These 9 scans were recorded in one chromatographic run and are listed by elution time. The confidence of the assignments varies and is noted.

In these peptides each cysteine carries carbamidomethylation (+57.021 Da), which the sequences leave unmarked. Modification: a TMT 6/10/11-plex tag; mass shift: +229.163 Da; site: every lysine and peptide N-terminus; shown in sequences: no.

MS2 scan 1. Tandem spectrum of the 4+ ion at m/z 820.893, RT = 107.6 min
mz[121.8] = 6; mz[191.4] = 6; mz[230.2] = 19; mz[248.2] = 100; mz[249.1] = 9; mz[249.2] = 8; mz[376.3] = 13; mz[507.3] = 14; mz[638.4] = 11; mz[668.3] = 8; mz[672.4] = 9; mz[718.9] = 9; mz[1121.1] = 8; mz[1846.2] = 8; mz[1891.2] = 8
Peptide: no reliable match

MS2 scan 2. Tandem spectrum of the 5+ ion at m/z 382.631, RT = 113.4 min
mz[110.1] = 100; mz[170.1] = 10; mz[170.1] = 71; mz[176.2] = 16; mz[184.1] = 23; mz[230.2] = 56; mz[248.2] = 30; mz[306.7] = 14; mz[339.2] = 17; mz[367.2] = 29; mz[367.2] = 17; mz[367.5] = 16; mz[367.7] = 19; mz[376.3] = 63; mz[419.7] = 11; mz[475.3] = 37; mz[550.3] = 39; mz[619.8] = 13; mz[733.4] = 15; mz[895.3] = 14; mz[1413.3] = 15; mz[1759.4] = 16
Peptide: unknown

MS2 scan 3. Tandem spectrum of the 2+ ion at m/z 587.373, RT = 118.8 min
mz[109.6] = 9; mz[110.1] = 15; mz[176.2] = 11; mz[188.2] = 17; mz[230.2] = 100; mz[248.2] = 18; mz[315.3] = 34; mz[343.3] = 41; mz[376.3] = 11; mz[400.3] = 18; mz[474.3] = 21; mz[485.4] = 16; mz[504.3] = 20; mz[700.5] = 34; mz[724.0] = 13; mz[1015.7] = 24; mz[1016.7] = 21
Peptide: none found

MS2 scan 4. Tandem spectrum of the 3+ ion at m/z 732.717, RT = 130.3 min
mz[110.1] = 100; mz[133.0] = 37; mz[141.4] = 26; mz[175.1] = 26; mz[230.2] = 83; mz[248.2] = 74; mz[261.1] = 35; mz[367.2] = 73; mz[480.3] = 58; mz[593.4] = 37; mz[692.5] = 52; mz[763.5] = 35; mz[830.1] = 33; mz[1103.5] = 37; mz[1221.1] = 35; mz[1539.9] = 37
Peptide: no reliable match

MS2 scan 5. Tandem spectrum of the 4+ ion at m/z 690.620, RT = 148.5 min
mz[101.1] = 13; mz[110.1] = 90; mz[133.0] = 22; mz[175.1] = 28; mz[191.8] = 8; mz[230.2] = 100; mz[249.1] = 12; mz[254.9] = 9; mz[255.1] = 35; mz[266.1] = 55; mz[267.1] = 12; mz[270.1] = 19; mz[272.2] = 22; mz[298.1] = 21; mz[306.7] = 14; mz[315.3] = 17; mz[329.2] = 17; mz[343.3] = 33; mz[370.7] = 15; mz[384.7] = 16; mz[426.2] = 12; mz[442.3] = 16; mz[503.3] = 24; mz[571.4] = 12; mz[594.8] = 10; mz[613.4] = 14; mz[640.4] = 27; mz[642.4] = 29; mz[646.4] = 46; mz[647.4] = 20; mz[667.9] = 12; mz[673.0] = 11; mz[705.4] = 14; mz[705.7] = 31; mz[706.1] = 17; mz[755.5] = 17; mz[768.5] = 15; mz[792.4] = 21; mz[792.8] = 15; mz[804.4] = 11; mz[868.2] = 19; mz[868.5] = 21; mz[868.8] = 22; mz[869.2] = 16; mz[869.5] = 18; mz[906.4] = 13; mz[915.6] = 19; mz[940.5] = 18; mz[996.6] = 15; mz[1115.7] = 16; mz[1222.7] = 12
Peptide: unidentified

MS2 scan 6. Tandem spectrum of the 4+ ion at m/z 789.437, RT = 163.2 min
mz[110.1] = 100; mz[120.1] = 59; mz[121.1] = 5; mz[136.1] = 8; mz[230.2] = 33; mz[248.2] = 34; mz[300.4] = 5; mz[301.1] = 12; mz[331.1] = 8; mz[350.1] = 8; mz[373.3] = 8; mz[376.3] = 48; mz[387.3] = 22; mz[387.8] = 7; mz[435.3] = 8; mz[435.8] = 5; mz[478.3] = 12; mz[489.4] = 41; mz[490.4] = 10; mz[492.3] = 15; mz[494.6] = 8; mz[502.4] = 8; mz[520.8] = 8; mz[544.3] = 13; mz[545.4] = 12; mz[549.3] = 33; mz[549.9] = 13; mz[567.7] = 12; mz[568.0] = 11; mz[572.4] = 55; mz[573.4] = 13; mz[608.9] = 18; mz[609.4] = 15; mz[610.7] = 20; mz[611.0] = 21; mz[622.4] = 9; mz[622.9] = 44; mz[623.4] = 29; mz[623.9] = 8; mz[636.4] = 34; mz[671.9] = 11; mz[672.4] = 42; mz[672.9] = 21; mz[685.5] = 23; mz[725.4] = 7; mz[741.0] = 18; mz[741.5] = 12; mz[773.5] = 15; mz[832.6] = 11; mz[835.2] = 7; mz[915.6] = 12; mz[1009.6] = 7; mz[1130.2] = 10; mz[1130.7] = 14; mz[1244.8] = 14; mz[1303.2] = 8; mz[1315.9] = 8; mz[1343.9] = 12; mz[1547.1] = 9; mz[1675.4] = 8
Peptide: not identified

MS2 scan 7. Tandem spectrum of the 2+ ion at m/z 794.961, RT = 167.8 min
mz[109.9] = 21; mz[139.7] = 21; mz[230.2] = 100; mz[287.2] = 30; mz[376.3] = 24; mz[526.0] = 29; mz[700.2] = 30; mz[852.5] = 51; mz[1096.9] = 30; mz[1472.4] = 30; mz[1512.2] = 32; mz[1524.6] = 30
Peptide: GFGFVDFITK [0.75]
Assigned peaks:
y5: 852.5
b1: 287.2
y1: 376.3

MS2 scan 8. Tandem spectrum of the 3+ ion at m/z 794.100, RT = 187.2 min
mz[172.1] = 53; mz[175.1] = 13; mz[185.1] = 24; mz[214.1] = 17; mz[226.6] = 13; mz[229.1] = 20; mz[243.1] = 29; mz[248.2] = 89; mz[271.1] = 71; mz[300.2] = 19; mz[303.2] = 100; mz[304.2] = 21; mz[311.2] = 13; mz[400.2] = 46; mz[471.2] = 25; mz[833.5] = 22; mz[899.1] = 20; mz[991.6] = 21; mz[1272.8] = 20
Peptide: unidentified

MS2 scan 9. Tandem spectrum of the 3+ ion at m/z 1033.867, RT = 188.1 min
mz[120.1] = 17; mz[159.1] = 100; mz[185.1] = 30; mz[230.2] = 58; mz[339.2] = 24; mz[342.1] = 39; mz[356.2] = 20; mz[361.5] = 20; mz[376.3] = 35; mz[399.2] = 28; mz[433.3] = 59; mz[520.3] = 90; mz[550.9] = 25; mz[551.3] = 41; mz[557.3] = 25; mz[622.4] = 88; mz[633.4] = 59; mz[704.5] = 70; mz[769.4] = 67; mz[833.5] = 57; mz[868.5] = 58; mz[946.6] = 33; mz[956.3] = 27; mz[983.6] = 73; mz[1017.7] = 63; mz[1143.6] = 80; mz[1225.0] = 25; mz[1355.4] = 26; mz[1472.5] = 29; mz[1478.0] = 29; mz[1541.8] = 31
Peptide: no confident match

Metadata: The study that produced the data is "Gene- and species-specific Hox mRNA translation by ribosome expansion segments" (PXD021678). The sample was sourced from Mus musculus. Enzyme: trypsin. Acquisition: HCD on LTQ Orbitrap Elite. MS2 resolution: low (0.5 m/z tolerance).